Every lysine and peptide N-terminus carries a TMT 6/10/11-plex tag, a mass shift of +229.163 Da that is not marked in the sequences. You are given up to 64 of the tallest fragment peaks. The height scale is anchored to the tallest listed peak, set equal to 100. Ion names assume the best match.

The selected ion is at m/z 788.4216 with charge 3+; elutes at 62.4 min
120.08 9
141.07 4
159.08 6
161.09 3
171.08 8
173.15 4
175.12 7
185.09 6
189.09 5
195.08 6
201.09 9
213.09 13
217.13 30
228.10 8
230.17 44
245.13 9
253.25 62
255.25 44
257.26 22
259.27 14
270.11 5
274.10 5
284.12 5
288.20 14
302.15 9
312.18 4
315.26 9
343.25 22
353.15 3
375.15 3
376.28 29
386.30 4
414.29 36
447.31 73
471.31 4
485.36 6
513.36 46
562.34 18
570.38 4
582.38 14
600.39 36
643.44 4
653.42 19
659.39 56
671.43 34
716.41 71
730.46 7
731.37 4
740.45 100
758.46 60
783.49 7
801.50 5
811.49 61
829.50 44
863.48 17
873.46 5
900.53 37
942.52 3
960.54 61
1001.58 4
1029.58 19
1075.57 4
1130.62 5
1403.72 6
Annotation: 376.28 -> y1 +K; 447.31 -> y2 +A; 562.34 -> y3 +D; 659.39 -> y4 +P; 716.41 -> y5 +G; 863.48 -> y6 +F; 960.54 -> y7 +P; 1075.57 -> y8 +D; 343.25 -> b1 +L; 414.29 -> b2 +A; 513.36 -> b3 +V; 600.39 -> b4 +S; 671.43 -> b5 +A; 758.46 -> b6 +S; 829.50 -> b7 +A; 900.53 -> b8 +A; 1029.58 -> b9 +E; 1130.62 -> b10 +T; 1403.72 -> b13 +SAD; 942.52 -> y7-H2O; 582.38 -> b4-H2O; 653.42 -> b5-H2O; 740.45 -> b6-H2O; 811.49 -> b7-H2O; 315.26 -> a1; 386.30 -> a2; 485.36 -> a3; 643.44 -> a5; 730.46 -> a6; 801.50 -> a7; 1001.58 -> a9; 141.07 -> int. SA-H2O; 159.08 -> int. SA; 161.09 -> int. TS-CO; 171.08 -> int. TS-H2O; 185.09 -> int. DP-CO; 189.09 -> int. TS; 201.09 -> int. AE; 213.09 -> int. DP; 217.13 -> int. PF-CO; 245.13 -> int. PF; 270.11 -> int. GPD; 274.10 -> int. SAD; 284.12 -> int. ADP; 302.15 -> int. PFG; 375.15 -> int. TSAD; 120.08 -> immonium F; 230.17 -> tag ion
Likeliest peptide: LAVSASAAETSADPFGPDAK (99%)
Mods: only the fixed ones | Monoisotopic mass: 2362.2422 Da | Matched intensity: 84% | Stretches of unproven order: S11-A12

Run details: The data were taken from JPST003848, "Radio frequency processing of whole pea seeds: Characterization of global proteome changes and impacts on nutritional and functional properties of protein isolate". Organism: Lathyrus oleraceus subsp. oleraceus. Sample conditions: material: seed protein isolate. Proteins were subjected to digestion with trypsin. Instrument used: Q Exactive.